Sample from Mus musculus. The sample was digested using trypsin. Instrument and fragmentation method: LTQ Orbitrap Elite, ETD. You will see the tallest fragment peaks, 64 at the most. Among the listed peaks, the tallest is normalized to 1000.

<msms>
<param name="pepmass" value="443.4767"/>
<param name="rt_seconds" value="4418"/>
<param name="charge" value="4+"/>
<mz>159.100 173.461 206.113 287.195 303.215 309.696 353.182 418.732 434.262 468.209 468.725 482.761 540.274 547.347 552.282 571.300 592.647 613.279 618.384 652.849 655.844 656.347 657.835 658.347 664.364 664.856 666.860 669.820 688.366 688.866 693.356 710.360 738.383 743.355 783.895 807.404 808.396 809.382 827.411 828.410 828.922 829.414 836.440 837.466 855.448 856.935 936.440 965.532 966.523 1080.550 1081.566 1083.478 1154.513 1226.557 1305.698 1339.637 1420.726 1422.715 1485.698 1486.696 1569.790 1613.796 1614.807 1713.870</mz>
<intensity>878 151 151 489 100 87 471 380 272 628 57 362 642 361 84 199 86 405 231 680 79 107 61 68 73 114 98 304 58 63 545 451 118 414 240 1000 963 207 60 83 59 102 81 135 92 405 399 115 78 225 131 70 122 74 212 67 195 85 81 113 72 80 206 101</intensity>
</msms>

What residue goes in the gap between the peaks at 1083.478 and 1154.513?
The gap comes to 71.035. The residue that fits is alanine (A), residue mass 71.037.

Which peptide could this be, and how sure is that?
TSFDKPDQM[+15.9949]AALFKR
Certainty: 99%

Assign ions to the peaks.
303.215 is y2+; 159.100 is z1+; 287.195 is z2+; 434.262 is z3+; 547.347 is z4+; 618.384 is z5+; 309.696 is z5++; 418.732 is z7++; 482.761 is z8++; 540.274 is z9++; 652.849 is z11++; 710.360 is z12++; 783.895 is z13++; 827.411 is z14++; 206.113 is c2+; 353.182 is c3+; 468.209 is c4+; 693.356 is c6+; 936.440 is c8+; 468.725 is c8++; 1083.478 is c9+; 1154.513 is c10+; 613.279 is c11++; 669.820 is c12++; 1485.698 is c13+; 743.355 is c13++; 1613.796 is c14+; 807.404 is c14++; 837.466 is z7+H+; 1080.550 is z9+H+; 1305.698 is z11+H+; 1420.726 is z12+H+; 1486.696 is c13+ iso1